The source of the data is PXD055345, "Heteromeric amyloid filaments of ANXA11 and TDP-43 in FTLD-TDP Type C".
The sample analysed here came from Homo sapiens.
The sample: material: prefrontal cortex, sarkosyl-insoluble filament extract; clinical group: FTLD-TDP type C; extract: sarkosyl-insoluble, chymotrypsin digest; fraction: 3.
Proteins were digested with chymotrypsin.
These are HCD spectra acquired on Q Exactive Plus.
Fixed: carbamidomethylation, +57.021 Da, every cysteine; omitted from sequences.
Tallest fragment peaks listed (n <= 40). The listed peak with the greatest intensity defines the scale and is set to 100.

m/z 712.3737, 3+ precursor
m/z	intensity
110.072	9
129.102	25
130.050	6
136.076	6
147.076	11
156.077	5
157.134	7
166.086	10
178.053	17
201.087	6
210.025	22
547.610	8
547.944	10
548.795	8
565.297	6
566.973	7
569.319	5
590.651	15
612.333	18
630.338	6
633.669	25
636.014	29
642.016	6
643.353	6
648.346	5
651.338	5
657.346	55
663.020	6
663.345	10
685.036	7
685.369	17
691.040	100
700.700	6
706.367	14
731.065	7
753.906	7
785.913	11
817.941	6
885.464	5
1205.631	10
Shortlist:
- AIGARARAEAEQM[Oxidation]AKKAEAF - low
Observed mass: 2134.099 Da
Peak labels: 691.04 -> precursor-64^3+ | 706.37 -> precursor-18^3+ | 785.91 -> b15^2+ | 166.09 -> y1 | 548.80 -> b11^2+ | 157.13 -> a2 | 565.30 -> y5